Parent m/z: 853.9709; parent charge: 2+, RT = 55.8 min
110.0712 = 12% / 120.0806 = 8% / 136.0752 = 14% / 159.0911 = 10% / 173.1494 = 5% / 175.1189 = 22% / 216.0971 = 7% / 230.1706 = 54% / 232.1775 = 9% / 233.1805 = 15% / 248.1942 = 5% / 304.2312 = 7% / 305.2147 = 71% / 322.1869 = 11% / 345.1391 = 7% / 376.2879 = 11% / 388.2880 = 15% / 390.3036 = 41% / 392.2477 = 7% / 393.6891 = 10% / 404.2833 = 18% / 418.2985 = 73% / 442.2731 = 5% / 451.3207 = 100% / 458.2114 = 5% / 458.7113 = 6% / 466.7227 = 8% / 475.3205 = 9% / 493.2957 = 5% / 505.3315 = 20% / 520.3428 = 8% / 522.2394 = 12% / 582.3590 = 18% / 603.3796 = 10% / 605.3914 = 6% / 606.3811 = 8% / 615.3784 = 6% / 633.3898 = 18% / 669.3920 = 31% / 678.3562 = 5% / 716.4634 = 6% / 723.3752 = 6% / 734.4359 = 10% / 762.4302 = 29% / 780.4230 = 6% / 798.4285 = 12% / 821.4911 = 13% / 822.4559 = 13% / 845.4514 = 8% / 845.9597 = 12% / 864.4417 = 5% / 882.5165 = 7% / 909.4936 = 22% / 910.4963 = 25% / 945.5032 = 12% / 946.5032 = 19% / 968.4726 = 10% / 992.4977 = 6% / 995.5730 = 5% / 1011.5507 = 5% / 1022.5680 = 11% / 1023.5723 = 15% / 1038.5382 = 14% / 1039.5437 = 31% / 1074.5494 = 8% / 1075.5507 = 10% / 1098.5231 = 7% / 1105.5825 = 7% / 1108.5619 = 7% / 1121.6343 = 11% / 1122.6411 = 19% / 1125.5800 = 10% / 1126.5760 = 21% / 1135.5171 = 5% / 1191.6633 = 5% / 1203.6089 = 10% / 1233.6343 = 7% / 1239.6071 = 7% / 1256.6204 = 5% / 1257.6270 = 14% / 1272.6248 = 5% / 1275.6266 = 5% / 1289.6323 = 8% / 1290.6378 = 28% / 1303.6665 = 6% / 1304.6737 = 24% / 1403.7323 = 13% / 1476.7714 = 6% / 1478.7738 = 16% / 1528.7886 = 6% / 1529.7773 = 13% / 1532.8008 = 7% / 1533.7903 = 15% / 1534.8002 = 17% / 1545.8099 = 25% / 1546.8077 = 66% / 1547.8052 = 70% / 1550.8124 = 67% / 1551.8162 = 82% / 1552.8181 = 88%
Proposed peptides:
  (+304.21)-ISQEFESMK(+304.21) 99%
Modifications: a TMTpro tag on the N-terminus and a TMTpro tag on K9; Molecular formula: C63[13C]14H125N13[15N]4O23S; Monoisotopic mass: 1705.9206 Da; Intensity explained: 35%; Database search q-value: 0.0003; Neutral mass: 1705.927 Da
Annotation: 451.32 = y1, 582.36 = y2, 669.39 = y3, 798.43 = y4, 945.50 = y5, 1074.55 = y6, 1289.63 = y8, 418.30 = b1, 505.33 = b2, 633.39 = b3, 762.43 = b4, 909.49 = b5, 1038.54 = b6, 1125.58 = b7, 1256.62 = b8, 780.42 = y4-H2O, 1272.62 = y8-NH3, 615.38 = b3-H2O, 1108.56 = b7-NH3, 390.30 = a1, 605.39 = a3, 734.44 = a4, 845.45 = precursor-NH3++, 345.14 = int. SQE, 120.08 = imm. F, 305.21 = tag ion, 845.96 = precursor-NH3++ isotope, 910.50 = b5 isotope, 1075.55 = y6 isotope

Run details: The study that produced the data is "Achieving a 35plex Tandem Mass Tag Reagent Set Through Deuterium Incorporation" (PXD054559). This one is from Homo sapiens. Sample details: material: cells. Digestion was done with trypsin. Which fragmentation method? HCD.